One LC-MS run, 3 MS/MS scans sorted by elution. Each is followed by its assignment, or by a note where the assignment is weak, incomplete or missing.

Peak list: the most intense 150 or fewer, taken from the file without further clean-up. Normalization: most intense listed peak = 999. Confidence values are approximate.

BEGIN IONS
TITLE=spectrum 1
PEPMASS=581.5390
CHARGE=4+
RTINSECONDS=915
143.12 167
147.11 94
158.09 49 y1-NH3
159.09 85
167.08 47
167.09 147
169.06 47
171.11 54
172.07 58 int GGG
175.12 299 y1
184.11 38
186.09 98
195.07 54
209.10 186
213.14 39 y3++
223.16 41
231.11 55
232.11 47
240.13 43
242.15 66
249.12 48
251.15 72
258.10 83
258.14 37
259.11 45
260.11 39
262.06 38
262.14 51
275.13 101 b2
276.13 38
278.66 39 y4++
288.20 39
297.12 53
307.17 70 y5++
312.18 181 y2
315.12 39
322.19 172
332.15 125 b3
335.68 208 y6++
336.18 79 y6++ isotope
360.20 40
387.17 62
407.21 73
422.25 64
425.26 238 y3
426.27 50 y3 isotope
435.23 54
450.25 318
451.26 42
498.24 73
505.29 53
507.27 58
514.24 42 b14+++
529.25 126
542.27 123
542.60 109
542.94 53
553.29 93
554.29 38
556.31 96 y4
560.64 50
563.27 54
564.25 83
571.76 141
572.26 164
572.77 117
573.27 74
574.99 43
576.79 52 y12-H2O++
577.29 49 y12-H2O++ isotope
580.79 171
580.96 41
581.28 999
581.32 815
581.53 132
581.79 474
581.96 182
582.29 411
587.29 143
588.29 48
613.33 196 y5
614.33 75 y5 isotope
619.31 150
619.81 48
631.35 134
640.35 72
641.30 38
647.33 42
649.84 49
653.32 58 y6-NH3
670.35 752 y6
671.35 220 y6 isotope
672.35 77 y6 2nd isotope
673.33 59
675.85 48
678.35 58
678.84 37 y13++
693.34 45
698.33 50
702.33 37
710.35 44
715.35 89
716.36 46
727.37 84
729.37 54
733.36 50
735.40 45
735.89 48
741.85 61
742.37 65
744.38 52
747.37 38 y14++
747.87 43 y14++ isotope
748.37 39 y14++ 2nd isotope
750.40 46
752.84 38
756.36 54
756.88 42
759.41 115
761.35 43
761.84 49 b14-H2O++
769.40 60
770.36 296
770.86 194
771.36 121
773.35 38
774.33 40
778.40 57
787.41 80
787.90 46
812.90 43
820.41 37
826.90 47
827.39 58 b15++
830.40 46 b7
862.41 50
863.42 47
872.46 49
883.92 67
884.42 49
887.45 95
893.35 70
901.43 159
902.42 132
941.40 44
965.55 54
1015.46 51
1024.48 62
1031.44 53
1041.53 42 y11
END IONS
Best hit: HHGQEQLHK[Carboxymethyl]ESGGGLGGMLHR
Certainty: 0.50
Neutral mass: 2322.127 Da

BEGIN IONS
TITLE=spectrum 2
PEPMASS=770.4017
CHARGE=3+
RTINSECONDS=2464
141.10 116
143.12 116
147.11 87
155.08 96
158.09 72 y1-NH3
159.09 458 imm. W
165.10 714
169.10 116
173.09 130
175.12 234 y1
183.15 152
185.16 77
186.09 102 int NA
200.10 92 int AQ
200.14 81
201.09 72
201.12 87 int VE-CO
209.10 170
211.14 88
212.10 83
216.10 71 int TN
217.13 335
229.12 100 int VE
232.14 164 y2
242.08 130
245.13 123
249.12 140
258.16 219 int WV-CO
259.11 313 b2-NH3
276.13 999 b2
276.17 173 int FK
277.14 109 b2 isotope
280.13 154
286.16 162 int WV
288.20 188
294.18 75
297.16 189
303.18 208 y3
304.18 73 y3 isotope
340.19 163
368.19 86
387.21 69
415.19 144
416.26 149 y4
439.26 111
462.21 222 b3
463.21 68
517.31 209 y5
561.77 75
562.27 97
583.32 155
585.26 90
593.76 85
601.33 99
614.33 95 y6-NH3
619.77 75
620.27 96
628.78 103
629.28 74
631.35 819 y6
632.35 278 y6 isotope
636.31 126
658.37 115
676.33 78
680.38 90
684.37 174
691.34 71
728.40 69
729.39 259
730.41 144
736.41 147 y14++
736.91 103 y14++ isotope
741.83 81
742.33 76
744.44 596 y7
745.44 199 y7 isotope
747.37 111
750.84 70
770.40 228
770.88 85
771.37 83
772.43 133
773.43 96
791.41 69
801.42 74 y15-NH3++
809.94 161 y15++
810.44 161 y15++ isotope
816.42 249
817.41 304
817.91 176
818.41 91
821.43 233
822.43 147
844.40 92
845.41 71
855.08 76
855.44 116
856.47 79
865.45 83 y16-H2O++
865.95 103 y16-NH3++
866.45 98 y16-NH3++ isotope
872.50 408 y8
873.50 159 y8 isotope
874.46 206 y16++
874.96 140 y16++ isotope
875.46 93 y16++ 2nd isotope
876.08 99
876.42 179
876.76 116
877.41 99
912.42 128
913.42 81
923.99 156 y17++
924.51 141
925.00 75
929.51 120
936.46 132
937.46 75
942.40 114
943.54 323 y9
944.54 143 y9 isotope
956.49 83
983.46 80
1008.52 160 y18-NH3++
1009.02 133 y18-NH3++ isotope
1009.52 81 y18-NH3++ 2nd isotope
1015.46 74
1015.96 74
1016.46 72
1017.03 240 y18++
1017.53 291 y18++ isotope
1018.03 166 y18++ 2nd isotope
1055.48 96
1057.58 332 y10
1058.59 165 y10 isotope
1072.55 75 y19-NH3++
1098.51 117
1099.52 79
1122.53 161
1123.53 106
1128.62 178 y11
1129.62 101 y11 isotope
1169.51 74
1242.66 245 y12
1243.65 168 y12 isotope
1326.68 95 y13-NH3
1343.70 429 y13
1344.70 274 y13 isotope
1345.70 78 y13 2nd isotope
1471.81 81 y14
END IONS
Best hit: FQWVEFKTNANAQINTLAGR at M+1
Certainty: 0.99
Mods: none
Share of listed intensity explained: 52%
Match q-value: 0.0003
Neutral mass: 2308.183 Da (M+1 peak)

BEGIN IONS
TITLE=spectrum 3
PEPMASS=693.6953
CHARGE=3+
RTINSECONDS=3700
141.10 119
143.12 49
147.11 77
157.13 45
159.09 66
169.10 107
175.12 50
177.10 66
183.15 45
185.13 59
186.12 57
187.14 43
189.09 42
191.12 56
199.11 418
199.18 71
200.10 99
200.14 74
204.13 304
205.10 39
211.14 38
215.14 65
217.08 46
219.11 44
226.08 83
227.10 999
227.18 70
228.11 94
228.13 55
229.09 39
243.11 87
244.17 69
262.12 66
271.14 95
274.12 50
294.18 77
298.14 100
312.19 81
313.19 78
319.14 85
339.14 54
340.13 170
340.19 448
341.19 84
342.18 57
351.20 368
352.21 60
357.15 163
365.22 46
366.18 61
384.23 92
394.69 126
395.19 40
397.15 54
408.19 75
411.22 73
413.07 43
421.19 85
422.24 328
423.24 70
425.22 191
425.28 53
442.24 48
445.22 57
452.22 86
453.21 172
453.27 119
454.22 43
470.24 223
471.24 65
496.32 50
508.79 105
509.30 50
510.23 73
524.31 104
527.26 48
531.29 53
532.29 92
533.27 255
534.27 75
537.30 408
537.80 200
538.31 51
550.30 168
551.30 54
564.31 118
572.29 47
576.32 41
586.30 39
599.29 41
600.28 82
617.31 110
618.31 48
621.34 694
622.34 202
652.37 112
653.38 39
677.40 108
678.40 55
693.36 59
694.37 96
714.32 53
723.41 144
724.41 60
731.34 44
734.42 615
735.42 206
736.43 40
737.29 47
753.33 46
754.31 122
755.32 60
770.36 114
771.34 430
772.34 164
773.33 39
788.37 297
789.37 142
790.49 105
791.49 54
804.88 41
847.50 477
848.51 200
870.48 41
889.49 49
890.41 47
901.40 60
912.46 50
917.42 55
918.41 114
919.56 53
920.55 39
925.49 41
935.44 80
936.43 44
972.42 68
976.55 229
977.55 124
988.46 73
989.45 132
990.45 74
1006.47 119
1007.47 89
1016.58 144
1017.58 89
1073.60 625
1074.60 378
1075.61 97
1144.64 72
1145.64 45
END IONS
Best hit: no reliable match
Neutral mass: 2078.064 Da

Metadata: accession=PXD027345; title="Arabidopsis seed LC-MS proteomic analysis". The sample material stems from Arabidopsis thaliana. The study follows total protein levels in Arabidopsis seeds at five physiological stages of germination: dry seed and 6, 26, 48 and 72 hours after imbibition, each in three biological replicates. The proteome was compared with total and polysome-associated mRNA from the same extracts to test whether changes in polysome association precede changes in protein abundance. Sample conditions: strain: Columbia-0; material: germinating seeds; genotype: wild type; extract: total protein, chloroform/methanol precipitation, tryptic digest. Peptides were generated by digestion with trypsin. The mass spectrometer used was Q Exactive HF, with HCD as the fragmentation method.